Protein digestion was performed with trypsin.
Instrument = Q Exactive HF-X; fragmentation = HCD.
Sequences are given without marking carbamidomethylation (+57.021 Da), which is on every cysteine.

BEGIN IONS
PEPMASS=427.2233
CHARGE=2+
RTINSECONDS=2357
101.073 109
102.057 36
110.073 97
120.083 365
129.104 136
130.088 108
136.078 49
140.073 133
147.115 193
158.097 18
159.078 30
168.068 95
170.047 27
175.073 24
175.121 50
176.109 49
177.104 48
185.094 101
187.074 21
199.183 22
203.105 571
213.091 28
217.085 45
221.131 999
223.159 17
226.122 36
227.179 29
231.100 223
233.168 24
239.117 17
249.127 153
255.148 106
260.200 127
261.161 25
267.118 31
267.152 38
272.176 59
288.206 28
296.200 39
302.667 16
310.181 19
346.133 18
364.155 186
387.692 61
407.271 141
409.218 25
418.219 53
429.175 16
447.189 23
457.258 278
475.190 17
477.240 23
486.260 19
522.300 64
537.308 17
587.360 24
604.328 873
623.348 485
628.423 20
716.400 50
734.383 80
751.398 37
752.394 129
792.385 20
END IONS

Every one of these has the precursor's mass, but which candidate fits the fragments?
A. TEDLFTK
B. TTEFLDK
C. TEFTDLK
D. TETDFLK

TETDFLK, candidate D.

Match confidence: high, 99%
Labelled peaks: 147.12 is y1 | 260.20 is y2 | 407.27 is y3 | 522.30 is y4 | 623.35 is y5 | 752.39 is y6 | 231.10 is b2 | 129.10 is y1-H2O | 130.09 is y1-NH3 | 734.38 is y6-H2O | 213.09 is b2-H2O | 203.11 is a2 | 418.22 is p-H2O 2+ | 364.16 is int. TDF | 477.24 is int. TDFL | 102.06 is immonium E | 120.08 is immonium F